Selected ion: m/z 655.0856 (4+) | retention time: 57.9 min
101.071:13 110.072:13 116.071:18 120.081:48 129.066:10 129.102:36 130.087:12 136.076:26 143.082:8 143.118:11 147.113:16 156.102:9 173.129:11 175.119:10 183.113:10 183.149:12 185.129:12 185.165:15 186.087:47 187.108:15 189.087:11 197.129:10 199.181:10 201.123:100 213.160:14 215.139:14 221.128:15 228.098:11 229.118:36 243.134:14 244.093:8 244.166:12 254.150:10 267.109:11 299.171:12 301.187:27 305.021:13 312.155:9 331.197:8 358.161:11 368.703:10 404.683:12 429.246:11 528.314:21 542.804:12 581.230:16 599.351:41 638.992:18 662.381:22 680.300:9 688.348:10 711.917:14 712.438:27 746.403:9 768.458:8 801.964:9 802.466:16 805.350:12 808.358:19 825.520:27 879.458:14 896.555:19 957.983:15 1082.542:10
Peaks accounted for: 147.113 y1 +K | 244.166 y2 +P | 301.187 y3 +G | 429.246 y4 +Q | 528.314 y5 +V | 599.351 y6 +A | 712.438 y7 +L | 825.520 y8 +L | 896.555 y9 +A | 267.109 b2 +EH | 581.230 b6 | 680.300 b7 +V | 808.358 b8 +Q | 404.683 b8(2+) | 129.102 y1-18 | 130.087 y1-17 | 244.093 internal AGD | 299.171 internal AVQ | 101.071 imm Q | 110.072 imm H
Candidates, best first:
- EHAAGDVQIDNQSDQIALLAVQGPK (high, 99%)
PTMs: none | Monoisotopic mass: 2616.3144 Da | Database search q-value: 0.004 | Protein: Aminomethyltransferase (gcvT, P54378) | Precursor neutral mass: 2616.313 Da | Stretches of unproven order: E1-H2, A3-D6, I9-I16

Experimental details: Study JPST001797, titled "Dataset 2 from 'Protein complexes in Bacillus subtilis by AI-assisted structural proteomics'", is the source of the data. Taxonomy: Bacillus subtilis subsp. subtilis str. 168. Sample details: strain: 168; material: cell debris (insoluble fraction); treatment: in-cell crosslinking with DSSO; fraction: SCX 5, SEC 7. Cleaved with trypsin. Which instrument? Q Exactive HF.